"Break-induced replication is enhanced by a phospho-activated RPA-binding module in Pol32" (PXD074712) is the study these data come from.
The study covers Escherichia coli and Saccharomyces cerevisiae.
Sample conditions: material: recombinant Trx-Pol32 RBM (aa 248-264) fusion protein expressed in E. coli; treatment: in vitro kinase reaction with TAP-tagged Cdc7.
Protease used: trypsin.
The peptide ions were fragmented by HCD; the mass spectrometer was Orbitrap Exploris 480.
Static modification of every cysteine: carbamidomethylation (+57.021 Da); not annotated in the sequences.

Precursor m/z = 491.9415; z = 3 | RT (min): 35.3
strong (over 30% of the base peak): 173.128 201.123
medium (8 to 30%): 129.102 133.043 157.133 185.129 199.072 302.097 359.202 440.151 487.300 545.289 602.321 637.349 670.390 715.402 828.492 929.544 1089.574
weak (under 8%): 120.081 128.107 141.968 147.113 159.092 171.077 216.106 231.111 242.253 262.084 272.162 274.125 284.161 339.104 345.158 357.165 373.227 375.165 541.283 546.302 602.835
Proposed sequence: SLAICTLLDKPSR
Estimated probability: 99%
Theoretical neutral mass: 1472.8021 Da
Backbone bonds with an ion: 9 of 12
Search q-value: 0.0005
Neutral mass: 1472.803 Da
Order taken from the database: S1-L2, P11-R13
Assigned peaks: 359.202 y3 | 487.300 y4 | 602.321 y5 | 715.402 y6 | 828.492 y7 | 929.544 y8 | 1089.574 y9 | 545.289 y9++ | 637.349 y11++ | 201.123 b2 | 272.162 b3 | 173.128 a2 | 157.133 internal LA-CO | 185.129 internal LA | 262.084 internal CT | 345.158 internal AIC | 133.043 immonium C(cam)